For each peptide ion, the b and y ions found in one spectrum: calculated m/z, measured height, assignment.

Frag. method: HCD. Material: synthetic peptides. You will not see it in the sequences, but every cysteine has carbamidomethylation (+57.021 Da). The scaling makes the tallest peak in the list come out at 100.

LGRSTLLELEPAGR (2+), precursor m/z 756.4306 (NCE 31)
peak_mz:171.11 intensity:3 assignment:b2;
peak_mz:175.12 intensity:20 assignment:y1;
peak_mz:327.21 intensity:18 assignment:b3;
peak_mz:400.23 intensity:100 assignment:y4;
peak_mz:414.25 intensity:2 assignment:b4;
peak_mz:435.76 intensity:2 assignment:b8++;
peak_mz:515.29 intensity:2 assignment:b5;
peak_mz:529.27 intensity:8 assignment:y5;
peak_mz:628.38 intensity:2 assignment:b6;
peak_mz:642.36 intensity:37 assignment:y6;
peak_mz:671.38 intensity:6 assignment:y12++;
peak_mz:741.46 intensity:8 assignment:b7;
peak_mz:771.40 intensity:20 assignment:y7;
peak_mz:870.50 intensity:32 assignment:b8;
peak_mz:884.48 intensity:22 assignment:y8;
peak_mz:983.59 intensity:11 assignment:b9;
peak_mz:997.57 intensity:10 assignment:y9;
peak_mz:1098.62 intensity:11 assignment:y10;
peak_mz:1112.63 intensity:73 assignment:b10;
peak_mz:1185.65 intensity:23 assignment:y11;
peak_mz:1337.74 intensity:10 assignment:b13

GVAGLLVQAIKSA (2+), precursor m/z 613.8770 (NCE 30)
peak_mz:157.10 intensity:54 assignment:b2;
peak_mz:177.09 intensity:27 assignment:y2;
peak_mz:228.13 intensity:45 assignment:b3;
peak_mz:285.16 intensity:27 assignment:b4;
peak_mz:305.18 intensity:100 assignment:y3;
peak_mz:398.24 intensity:56 assignment:b5;
peak_mz:418.27 intensity:21 assignment:y4;
peak_mz:489.30 intensity:21 assignment:y5;
peak_mz:511.32 intensity:41 assignment:b6;
peak_mz:610.39 intensity:11 assignment:b7;
peak_mz:617.36 intensity:45 assignment:y6;
peak_mz:716.43 intensity:92 assignment:y7;
peak_mz:809.49 intensity:27 assignment:b9;
peak_mz:829.51 intensity:78 assignment:y8;
peak_mz:922.57 intensity:28 assignment:b10;
peak_mz:942.60 intensity:13 assignment:y9;
peak_mz:999.62 intensity:37 assignment:y10;
peak_mz:1070.66 intensity:45 assignment:y11

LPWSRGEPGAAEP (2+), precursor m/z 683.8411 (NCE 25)
peak_mz:116.07 intensity:34 assignment:y1;
peak_mz:211.14 intensity:3 assignment:b2;
peak_mz:245.11 intensity:4 assignment:y2;
peak_mz:316.15 intensity:2 assignment:y3;
peak_mz:397.22 intensity:1 assignment:b3;
peak_mz:490.75 intensity:1 assignment:b9++;
peak_mz:526.27 intensity:11 assignment:b10++;
peak_mz:541.26 intensity:12 assignment:y6;
peak_mz:561.79 intensity:26 assignment:b11++;
peak_mz:626.31 intensity:100 assignment:b12++;
peak_mz:627.30 intensity:7 assignment:y12++;
peak_mz:826.42 intensity:22 assignment:b7;
peak_mz:970.46 intensity:1 assignment:y10;
peak_mz:980.49 intensity:1 assignment:b9;
peak_mz:1051.53 intensity:8 assignment:b10;
peak_mz:1122.57 intensity:16 assignment:b11;
peak_mz:1156.54 intensity:3 assignment:y11;
peak_mz:1251.61 intensity:30 assignment:b12

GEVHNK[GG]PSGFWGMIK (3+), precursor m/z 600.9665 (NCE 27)
peak_mz:147.11 intensity:37 assignment:y1;
peak_mz:187.07 intensity:27 assignment:b2;
peak_mz:260.20 intensity:16 assignment:y2;
peak_mz:390.19 intensity:57 assignment:b6++;
peak_mz:423.20 intensity:18 assignment:b4;
peak_mz:438.72 intensity:18 assignment:b7++;
peak_mz:448.26 intensity:40 assignment:y4;
peak_mz:482.24 intensity:26 assignment:b8++;
peak_mz:510.75 intensity:12 assignment:b9++;
peak_mz:511.76 intensity:75 assignment:y9++;
peak_mz:537.24 intensity:25 assignment:b5;
peak_mz:584.28 intensity:18 assignment:b10++;
peak_mz:632.83 intensity:12 assignment:y10++;
peak_mz:634.34 intensity:58 assignment:y5;
peak_mz:677.32 intensity:8 assignment:b11++;
peak_mz:689.85 intensity:9 assignment:y11++;
peak_mz:705.83 intensity:7 assignment:b12++;
peak_mz:758.38 intensity:43 assignment:y12++;
peak_mz:771.35 intensity:11 assignment:b13++;
peak_mz:779.38 intensity:62 assignment:b6;
peak_mz:781.41 intensity:28 assignment:y6;
peak_mz:807.91 intensity:34 assignment:y13++;
peak_mz:838.43 intensity:71 assignment:y7;
peak_mz:925.46 intensity:65 assignment:y8;
peak_mz:1022.51 intensity:100 assignment:y9